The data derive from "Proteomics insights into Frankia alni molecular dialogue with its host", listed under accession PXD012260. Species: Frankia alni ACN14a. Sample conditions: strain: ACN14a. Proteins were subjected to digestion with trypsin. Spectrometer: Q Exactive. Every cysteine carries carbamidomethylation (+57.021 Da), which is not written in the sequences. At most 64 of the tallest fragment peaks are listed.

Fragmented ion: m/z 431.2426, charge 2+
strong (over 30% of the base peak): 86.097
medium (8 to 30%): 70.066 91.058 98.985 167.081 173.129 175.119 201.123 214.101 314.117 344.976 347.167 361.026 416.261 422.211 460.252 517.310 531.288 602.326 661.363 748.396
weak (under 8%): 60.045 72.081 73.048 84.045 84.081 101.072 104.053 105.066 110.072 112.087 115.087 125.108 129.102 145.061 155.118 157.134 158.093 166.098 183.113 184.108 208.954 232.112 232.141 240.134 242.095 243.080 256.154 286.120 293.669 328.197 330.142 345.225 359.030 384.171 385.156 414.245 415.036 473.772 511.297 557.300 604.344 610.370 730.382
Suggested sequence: LSGSTALGR
Chance of being right: 0.99
Modifications: none | Formula: C35H64N12O13 | Monoisotopic mass: 860.4716 Da | From protein: aldehyde dehydrogenase (NAD(+)) (aldH, Q0RHH2) | Location: 369-377 | Observed mass: 860.471 Da
Peak annotations: 60.045 -> imm(S), 86.097 -> imm(L/I), 112.087 -> imm(R-NH3), 145.061 -> int. SG, 158.093 -> y(1)-NH3+, 173.129 -> a(2)+, 175.119 -> y(1)+, 183.113 -> b(2)-H2O+, 201.123 -> b(2)+, 232.141 -> y(2)+, 240.134 -> b(3)-H2O+, 293.669 -> y(6)-H2O++, 328.197 -> y(3)-NH3+, 345.225 -> y(3)+, 416.261 -> y(4)+, 517.310 -> y(5)+, 604.344 -> y(6)+, 661.363 -> y(7)+, 730.382 -> y(8)-H2O+, 748.396 -> y(8)+
Probably mixed in: QMAAIGDR (2+, m/z 431.22): 347.167 -> y(3)+, 460.252 -> y(4)+, 531.288 -> y(5)+, 602.326 -> y(6)+